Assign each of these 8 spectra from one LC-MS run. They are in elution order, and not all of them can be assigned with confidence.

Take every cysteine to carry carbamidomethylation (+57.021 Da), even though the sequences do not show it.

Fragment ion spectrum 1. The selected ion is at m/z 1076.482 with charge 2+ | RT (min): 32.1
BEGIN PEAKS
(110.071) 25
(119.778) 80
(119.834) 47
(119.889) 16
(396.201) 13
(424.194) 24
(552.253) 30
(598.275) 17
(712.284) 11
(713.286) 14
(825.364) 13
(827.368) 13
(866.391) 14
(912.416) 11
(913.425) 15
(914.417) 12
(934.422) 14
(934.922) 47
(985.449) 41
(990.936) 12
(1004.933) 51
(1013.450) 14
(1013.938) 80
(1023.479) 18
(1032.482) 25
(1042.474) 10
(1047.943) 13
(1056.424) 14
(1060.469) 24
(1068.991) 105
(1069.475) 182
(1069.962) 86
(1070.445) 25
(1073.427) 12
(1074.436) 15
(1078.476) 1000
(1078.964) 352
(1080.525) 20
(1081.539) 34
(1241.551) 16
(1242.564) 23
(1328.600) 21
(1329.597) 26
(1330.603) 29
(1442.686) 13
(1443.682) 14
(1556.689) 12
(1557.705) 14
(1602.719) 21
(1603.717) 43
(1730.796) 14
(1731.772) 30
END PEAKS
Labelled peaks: 598.275 is y5, 1080.525 is y10, 424.194 is b4, 552.253 is b5 +Q, 712.284 is b6 +C, 825.364 is b7 +L, 396.201 is a4, 110.071 is H immonium
Plausible peptides:
1) ANTHQCLSCPAASRPGCHK	probable, 90%
Mods: only the fixed ones
Matched intensity: 5%
Backbone bonds with an ion: 6 of 18
Residues the ladder does not order: A1-H4, S8-C9, P10-R14, P15-K19

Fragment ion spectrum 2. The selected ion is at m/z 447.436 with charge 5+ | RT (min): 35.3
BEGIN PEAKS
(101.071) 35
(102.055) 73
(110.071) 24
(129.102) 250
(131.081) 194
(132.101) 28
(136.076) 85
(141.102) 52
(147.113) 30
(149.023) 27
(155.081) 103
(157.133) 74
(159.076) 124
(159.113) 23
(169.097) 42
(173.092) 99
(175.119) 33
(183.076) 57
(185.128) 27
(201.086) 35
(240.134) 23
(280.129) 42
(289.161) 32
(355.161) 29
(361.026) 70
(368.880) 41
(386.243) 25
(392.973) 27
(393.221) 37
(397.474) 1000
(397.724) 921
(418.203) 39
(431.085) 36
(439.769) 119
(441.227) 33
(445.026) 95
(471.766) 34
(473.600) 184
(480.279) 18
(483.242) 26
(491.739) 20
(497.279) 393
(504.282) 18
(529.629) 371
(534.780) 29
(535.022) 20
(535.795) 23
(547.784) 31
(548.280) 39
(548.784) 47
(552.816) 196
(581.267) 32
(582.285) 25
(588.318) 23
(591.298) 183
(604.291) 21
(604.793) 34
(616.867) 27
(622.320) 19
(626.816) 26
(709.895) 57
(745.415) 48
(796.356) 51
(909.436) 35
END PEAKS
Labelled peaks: 147.113 is y1 +K, 480.279 is y8²⁺, 588.318 is y10²⁺ +SE, 185.128 is b2 +AL, 129.102 is y1-H2O, 386.243 is y3-H2O, 471.766 is y8-NH3²⁺, 535.795 is y9-H2O²⁺, 157.133 is a2, 101.071 is Q immonium, 102.055 is E immonium
Plausible peptides:
1) ALQKIM[+15.9949]DNQSEQLEGKEKK	uncertain, 60%
2) other	uncertain, 40%

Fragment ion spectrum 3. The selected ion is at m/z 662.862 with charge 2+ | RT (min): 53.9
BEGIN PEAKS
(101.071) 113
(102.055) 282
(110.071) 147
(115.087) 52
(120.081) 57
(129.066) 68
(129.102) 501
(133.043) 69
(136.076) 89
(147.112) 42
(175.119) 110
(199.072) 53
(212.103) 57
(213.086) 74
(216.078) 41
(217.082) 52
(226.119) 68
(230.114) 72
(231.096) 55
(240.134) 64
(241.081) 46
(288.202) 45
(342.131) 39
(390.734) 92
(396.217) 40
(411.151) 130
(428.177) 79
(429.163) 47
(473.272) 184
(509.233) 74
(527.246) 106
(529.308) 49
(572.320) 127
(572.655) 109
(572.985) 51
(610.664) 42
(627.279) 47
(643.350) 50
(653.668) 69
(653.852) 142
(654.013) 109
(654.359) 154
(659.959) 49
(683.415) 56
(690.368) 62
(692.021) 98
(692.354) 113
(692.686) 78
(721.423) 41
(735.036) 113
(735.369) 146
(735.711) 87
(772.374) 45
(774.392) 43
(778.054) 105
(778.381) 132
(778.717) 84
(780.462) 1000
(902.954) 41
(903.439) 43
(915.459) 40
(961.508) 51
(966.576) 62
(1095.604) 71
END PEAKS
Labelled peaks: 147.112 is y1 +K, 473.272 is y5, 683.415 is y7 +PI, 780.462 is y8 +P, 390.734 is y8²⁺, 1095.604 is y11 +ESV, 230.114 is b2 +QT, 129.102 is y1-H2O, 212.103 is b2-H2O, 213.086 is b2-NH3, 342.131 is b3-NH3, 428.177 is b4-H2O, 429.163 is b4-NH3, 527.246 is b5-H2O, 101.071 is a1, 653.852 is parent-H2O²⁺, 102.055 is E immonium, 654.359 is parent-H2O²⁺+i
Plausible peptides:
1) QTESVPPIPSAAK	probable, 90%
Mods: none
Matched intensity: 48%
Backbone bonds with an ion: 5 of 12
Residues the ladder does not order: Q1-T2, E3-V5, P7-I8, P9-A12

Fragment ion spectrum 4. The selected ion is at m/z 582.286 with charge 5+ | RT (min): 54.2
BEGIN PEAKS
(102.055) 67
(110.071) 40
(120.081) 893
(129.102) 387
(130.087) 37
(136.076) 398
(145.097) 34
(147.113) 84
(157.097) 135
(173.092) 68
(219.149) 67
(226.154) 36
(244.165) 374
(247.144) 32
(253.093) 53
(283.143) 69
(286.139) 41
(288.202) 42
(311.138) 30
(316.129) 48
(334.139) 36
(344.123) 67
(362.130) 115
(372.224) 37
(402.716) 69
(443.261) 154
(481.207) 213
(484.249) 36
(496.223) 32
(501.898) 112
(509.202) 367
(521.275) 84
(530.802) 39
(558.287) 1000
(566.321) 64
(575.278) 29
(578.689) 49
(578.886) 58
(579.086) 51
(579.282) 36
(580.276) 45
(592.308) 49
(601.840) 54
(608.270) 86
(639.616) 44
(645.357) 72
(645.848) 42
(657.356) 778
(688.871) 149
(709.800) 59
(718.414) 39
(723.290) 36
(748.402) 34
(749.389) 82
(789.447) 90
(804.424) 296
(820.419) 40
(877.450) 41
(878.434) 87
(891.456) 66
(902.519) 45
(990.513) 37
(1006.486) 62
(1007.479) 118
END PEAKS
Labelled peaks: 147.113 is y1 +K, 718.414 is y7, 789.447 is y8 +A, 530.802 is y11²⁺ +SAI, 566.321 is y12²⁺ +A, 601.840 is y13²⁺ +A, 645.357 is y14²⁺ +S, 688.871 is y15²⁺ +S, 804.424 is y25³⁺, 253.093 is b2 +DH, 709.800 is b13²⁺, 129.102 is y1-H2O, 130.087 is y1-NH3, 578.689 is parent-H2O⁵⁺, 578.886 is parent-NH3⁵⁺, 102.055 is E immonium, 110.071 is H immonium, 579.086 is parent-NH3⁵⁺+i, 579.282 is parent-NH3⁵⁺+2i
Plausible peptides:
1) DHDENTHGEKPSAISSAASAIADKAVSAK	probable, 90%
Mods: none
Matched intensity: 21%
Backbone bonds with an ion: 11 of 28
Residues the ladder does not order: D1-H2, D3-E4, N5-A13, S19-I21, D23-A28

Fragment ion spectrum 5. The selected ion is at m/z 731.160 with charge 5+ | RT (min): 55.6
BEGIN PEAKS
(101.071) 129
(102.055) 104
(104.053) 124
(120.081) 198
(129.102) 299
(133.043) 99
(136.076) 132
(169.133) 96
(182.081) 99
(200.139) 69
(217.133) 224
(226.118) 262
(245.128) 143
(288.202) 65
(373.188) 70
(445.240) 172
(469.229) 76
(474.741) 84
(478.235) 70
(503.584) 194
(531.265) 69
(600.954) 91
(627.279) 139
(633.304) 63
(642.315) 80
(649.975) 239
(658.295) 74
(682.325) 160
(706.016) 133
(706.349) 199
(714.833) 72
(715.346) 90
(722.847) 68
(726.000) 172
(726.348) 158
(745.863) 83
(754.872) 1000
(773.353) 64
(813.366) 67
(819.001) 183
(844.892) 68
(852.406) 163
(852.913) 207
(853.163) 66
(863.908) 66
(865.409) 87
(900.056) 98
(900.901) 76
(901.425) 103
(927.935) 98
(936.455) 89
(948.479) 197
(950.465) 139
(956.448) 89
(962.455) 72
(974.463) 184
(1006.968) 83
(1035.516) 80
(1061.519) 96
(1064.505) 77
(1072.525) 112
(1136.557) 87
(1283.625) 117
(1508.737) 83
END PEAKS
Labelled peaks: 445.240 is y4, 948.479 is y8, 474.741 is y8²⁺, 1035.516 is y9 +S, 1136.557 is y10 +T, 1283.625 is y11 +F, 642.315 is y11²⁺, 706.349 is y12²⁺ +Q, 1508.737 is y13 +P, 754.872 is y13²⁺, 503.584 is y13³⁺, 1061.519 is y28³⁺, 245.128 is b2 +FP, 726.348 is b6, 974.463 is b17²⁺, 649.975 is b17³⁺, 682.325 is b18³⁺ +P, 1072.525 is b19²⁺ +V, 715.346 is b19³⁺, 129.102 is y1-H2O, 633.304 is y11-H2O²⁺, 745.863 is y13-H2O²⁺, 217.133 is a2, 226.118 is int. PQ, 373.188 is int. PQF, 101.071 is Q immonium, 102.055 is E immonium, 104.053 is M immonium, 120.081 is F immonium, 136.076 is Y immonium
Plausible peptides:
1) FPPQQQQTQPGKEHAMNPVPQFTSPDYKPSNK	probable, 90%
Mods: none
Matched intensity: 61%
Backbone bonds with an ion: 12 of 31
Residues the ladder does not order: F1-P2, P3-Q4, Q7-N17, P25-K28, P29-K32

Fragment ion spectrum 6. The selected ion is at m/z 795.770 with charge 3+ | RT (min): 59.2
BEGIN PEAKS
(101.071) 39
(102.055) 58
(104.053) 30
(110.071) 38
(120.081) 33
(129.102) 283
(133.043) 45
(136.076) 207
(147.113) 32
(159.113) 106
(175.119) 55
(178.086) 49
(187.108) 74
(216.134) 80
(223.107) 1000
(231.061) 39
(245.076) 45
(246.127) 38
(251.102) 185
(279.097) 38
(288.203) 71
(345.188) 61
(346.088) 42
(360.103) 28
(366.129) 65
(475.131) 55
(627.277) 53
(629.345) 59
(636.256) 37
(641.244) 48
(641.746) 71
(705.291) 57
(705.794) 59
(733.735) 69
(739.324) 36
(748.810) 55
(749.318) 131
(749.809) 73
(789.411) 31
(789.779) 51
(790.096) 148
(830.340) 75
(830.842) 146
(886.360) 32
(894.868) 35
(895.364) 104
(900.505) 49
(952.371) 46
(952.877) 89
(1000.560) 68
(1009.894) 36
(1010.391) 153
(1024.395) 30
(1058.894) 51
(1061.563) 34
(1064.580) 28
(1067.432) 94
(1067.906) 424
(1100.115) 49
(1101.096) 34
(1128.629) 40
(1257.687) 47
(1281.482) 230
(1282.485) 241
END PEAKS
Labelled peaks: 147.113 is y1 +K, 789.411 is y9, 1061.563 is y12 +SGK, 1257.687 is y14 +PV, 629.345 is y14²⁺, 900.505 is y19²⁺, 1000.560 is y21²⁺ +SL, 1064.580 is y22²⁺ +Q, 1100.115 is y23²⁺ +A, 733.735 is y23³⁺, 187.108 is b2 +SV, 1128.629 is b11, 129.102 is y1-H2O, 159.113 is a2, 789.779 is parent-H2O³⁺, 790.096 is parent-NH3³⁺, 101.071 is Q immonium, 102.055 is E immonium
Plausible peptides:
1) SVAQSLTEKLAPVSGKDAGVGSGVK	probable, 90%
Mods: none
Matched intensity: 21%
Backbone bonds with an ion: 8 of 24
Residues the ladder does not order: S1-V2, S5-L6, T7-A11, P12-V13, S14-K16, D17-V24

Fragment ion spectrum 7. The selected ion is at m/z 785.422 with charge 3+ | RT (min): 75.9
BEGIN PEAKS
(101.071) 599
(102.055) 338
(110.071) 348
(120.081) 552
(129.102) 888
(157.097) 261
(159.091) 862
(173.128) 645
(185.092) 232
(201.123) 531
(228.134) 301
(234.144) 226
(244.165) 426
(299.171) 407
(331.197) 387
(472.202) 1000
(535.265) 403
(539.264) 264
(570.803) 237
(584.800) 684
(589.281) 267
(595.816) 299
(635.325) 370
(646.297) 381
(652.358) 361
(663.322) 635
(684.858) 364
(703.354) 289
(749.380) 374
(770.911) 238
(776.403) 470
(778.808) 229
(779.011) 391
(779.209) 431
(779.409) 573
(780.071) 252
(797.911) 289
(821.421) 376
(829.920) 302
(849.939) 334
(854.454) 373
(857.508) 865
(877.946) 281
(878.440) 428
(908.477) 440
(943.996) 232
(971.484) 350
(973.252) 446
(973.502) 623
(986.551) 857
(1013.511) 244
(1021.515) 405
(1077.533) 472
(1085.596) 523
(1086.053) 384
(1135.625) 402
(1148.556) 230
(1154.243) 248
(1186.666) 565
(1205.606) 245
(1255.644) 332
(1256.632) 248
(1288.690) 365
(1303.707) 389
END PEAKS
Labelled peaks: 244.165 is y2 +PK, 331.197 is y3 +S, 857.508 is y9, 986.551 is y10 +E, 1186.666 is y12 +TV, 1085.596 is y20²⁺, 185.092 is b2 +SP, 535.265 is b9²⁺, 584.800 is b10²⁺ +V, 635.325 is b11²⁺ +T, 684.858 is b12²⁺ +V, 749.380 is b13²⁺ +E, 129.102 is y1-H2O, 157.097 is a2, 228.134 is int. GGL, 101.071 is Q immonium, 102.055 is E immonium
Plausible peptides:
1) SPDDERKQIVTVEGGLSVISPK	probable, 90%
Mods: none
Matched intensity: 32%
Backbone bonds with an ion: 8 of 21
Residues the ladder does not order: S1-P2, D3-I9, G14-I19, P21-K22

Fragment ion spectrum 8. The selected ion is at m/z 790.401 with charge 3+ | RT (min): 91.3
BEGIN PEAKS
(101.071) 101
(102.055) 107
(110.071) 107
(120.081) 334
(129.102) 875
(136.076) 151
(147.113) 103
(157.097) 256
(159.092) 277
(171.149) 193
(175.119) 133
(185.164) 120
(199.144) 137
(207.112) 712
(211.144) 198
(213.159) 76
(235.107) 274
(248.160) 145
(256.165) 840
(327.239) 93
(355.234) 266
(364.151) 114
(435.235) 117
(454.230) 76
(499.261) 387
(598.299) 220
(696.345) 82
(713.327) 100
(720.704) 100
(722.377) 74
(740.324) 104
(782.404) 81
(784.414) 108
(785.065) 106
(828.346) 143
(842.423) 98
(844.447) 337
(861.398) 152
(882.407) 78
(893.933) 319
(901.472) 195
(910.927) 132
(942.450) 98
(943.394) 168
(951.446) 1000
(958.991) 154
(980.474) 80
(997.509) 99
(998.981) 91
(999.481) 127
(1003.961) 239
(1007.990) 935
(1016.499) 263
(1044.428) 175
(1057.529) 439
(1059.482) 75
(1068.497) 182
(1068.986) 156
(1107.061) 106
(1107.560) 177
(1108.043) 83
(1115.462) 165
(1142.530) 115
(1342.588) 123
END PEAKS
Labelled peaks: 147.113 is y1 +K, 248.160 is y2 +T, 893.933 is y16²⁺, 951.446 is y17²⁺ +D, 1007.990 is y18²⁺ +I, 1057.529 is y19²⁺ +V, 1107.061 is y20²⁺ +V, 157.097 is b2 +GV, 256.165 is b3 +V, 355.234 is b4 +V, 942.450 is y17-H2O²⁺, 998.981 is y18-H2O²⁺, 999.481 is y18-NH3²⁺, 129.102 is a2, 327.239 is a4, 171.149 is int. VV-CO, 185.164 is int. VI-CO, 199.144 is int. VV, 213.159 is int. VI, 102.055 is E immonium, 120.081 is F immonium, 1107.560 is y20²⁺+i
Plausible peptides:
1) GVVVIDGSTVRDFVNDETAFTK	probable, 90%
Mods: none
Matched intensity: 50%
Backbone bonds with an ion: 7 of 21
Residues the ladder does not order: G1-V2, G7-F20

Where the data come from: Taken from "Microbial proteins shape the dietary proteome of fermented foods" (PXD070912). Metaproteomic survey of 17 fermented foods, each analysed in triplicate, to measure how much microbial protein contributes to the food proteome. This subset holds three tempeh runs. Recorded for this sample: material: tempeh; extract: SDS lysate, S-Trap tryptic peptides. Proteins were cut into peptides with trypsin. Fragment spectra were generated by HCD and measured on Orbitrap Exploris 480.